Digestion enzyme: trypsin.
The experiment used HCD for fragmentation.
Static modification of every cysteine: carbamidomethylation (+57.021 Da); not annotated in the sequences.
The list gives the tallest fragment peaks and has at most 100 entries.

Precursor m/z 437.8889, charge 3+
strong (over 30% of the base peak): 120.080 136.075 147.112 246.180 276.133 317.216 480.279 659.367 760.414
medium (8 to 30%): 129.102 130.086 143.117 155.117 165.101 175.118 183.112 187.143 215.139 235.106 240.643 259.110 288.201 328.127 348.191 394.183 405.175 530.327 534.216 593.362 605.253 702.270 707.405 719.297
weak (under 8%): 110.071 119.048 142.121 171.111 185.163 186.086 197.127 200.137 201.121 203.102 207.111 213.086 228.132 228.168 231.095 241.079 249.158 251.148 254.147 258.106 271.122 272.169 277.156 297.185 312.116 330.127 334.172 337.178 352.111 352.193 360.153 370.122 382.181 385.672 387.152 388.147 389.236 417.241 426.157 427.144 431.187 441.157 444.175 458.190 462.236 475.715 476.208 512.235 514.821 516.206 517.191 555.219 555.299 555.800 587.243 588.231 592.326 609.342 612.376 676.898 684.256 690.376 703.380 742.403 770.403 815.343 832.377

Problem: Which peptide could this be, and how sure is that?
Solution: {"FQEEANIYAVK": "confident, 99%"}

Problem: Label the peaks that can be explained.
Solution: 147.112 y1, 246.180 y2, 317.216 y3, 480.279 y4, 240.643 y4 2+, 593.362 y5, 297.185 y5 2+, 707.405 y6, 276.133 b2, 405.175 b3, 534.216 b4, 605.253 b5, 719.297 b6, 832.377 b7, 129.102 y1-H2O, 130.086 y1-NH3, 228.168 y2-H2O, 690.376 y6-NH3, 259.110 b2-NH3, 388.147 b3-NH3, 516.206 b4-H2O, 517.191 b4-NH3, 587.243 b5-H2O, 588.231 b5-NH3, 702.270 b6-NH3, 143.117 int AV-CO, 171.111 int AV, 186.086 int AN, 200.137 int NI-CO, 207.111 int YA-CO, 228.132 int NI, 235.106 int YA, 258.106 int QE, 312.116 int EEA-H2O, 330.127 int EEA, 334.172 int YAV, 348.191 int IYA, 120.080 F immonium, 136.075 Y immonium

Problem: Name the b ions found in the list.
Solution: b2, b3, b4, b5, b6 and b7.